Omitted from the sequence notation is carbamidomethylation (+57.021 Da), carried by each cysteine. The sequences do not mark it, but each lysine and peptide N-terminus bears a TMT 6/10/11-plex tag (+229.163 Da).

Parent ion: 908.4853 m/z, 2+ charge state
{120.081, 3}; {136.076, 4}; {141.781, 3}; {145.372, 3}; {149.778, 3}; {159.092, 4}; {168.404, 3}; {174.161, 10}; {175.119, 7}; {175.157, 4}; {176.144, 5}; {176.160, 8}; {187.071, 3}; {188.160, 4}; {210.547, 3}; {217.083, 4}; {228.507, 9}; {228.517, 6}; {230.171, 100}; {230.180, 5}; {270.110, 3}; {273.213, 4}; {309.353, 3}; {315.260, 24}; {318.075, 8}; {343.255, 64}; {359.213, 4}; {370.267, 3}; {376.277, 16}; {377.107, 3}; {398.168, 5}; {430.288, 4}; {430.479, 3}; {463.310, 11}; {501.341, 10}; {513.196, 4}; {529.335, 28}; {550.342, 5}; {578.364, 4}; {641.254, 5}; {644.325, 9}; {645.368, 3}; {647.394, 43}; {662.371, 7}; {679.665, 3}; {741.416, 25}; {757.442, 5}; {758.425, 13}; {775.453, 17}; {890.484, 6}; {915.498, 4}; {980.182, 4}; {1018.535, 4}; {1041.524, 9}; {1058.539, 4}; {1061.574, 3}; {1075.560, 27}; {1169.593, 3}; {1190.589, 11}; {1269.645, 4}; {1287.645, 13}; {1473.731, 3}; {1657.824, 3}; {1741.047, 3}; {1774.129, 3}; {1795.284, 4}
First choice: LWPN[Deamidated]GQDQPSSK (99%)
Calculated mass: 1814.9569 Da; Error: -0.4 ppm; Matched intensity: 74%; Backbone bonds with an ion: 11 of 11; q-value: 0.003; Measured neutral mass: 1814.956 Da
Ions assigned: {"159.092": "imm W", "230.171": "cleaved tag", "270.110": "PN[Deamidated]G internal", "315.260": "a1+", "343.255": "b1+", "376.277": "y1+", "398.168": "PN[Deamidated]GQ internal", "463.310": "y2+", "501.341": "a2+", "513.196": "PN[Deamidated]GQD internal", "529.335": "b2+", "550.342": "y3+", "641.254": "PN[Deamidated]GQDQ internal", "644.325": "y10++", "647.394": "y4+", "741.416": "b4+", "757.442": "y5-H2O+", "758.425": "y5-NH3+", "775.453": "y5+", "890.484": "y6+", "1018.535": "y7+", "1041.524": "b7+", "1058.539": "y8-NH3+", "1075.560": "y8+", "1169.593": "b8+", "1190.589": "y9+", "1287.645": "y10+", "1473.731": "y11+"}

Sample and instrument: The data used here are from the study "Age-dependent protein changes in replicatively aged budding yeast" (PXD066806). Origin (species): Saccharomyces cerevisiae. Recorded for this sample: strain: BY4743 (diploid); material: isolated nuclei. Digestion: trypsin. For these measurements the instrument was Q Exactive.